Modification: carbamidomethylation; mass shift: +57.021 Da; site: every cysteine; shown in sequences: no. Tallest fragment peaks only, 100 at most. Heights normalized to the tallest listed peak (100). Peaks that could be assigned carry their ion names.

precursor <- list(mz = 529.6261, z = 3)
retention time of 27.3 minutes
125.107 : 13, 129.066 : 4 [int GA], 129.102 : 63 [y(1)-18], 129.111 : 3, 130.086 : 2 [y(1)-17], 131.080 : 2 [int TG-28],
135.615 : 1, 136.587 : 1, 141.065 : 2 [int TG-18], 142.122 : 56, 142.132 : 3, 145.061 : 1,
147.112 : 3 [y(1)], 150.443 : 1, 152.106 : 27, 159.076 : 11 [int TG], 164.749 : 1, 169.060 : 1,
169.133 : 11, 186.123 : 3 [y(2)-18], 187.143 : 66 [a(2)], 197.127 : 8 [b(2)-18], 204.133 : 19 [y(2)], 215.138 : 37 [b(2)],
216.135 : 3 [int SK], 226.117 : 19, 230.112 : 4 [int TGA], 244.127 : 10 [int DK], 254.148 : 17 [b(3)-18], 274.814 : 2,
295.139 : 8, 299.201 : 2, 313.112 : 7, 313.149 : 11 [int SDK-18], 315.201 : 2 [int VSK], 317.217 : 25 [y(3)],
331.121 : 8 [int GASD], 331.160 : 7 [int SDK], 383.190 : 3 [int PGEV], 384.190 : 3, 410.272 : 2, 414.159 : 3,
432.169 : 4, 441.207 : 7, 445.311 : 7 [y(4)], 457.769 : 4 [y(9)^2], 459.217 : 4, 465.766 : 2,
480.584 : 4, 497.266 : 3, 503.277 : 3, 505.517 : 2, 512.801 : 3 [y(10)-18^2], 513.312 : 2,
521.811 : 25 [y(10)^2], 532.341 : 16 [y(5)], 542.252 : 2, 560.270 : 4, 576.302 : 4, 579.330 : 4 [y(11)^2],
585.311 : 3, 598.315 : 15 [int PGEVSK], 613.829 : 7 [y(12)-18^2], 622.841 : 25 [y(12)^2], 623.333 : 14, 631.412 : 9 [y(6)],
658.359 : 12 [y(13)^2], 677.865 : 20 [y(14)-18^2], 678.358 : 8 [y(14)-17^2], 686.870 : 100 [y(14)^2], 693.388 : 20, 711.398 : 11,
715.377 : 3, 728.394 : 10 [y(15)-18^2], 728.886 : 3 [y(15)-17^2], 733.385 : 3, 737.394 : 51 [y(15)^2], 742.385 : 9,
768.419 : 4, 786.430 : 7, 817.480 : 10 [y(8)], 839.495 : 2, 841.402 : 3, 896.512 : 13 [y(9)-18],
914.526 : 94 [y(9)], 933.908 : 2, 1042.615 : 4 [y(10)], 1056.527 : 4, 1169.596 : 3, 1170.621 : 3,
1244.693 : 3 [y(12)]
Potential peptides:
1) LTGASDKPGEVSKLGK, 99%
Mods: none; Calculated mass: 1585.8675 Da; Mass error: -7.0 ppm; Share of listed intensity explained: 72%; Protein match: Gamma-butyrobetaine dioxygenase (BBOX1, O75936); Residues: 152-167; Measured neutral mass: 1585.856 Da; Order not shown by the fragments: G9-E10

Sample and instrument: Organism of origin: Homo sapiens. The proteins underwent trypsin digestion. The technique used to fragment the peptides was HCD.